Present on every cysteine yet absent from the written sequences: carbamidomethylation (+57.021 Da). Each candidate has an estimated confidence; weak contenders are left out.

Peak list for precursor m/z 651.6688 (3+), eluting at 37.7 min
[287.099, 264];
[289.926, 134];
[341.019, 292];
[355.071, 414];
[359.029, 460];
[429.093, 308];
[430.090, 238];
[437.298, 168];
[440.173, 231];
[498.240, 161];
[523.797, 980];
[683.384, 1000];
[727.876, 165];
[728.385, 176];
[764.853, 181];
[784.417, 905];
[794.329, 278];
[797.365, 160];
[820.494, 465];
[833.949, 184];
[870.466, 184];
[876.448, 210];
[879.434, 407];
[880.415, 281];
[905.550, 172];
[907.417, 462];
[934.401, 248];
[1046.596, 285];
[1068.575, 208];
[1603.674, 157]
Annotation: y7 (820.494); y9 +PE (1046.596); y9++ (523.797); y13++ (727.876); y14++ +L (784.417); y15++ +V (833.949); b3 +GDN (287.099); b8 (794.329); b9 +L (907.417)
Peptide: GDNVLESGLPESFNVLLK with a sodium ion in place of a proton (+21.982 Da); the site is not settled (prob. 40%)

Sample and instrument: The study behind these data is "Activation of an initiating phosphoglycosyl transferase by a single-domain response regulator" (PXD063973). Derived from Myxococcus xanthus DK 1622. Experimental condition: strain: DK1622 background; material: cells. Digestion of the proteins employed trypsin. Measured on Orbitrap Exploris 480 (HCD).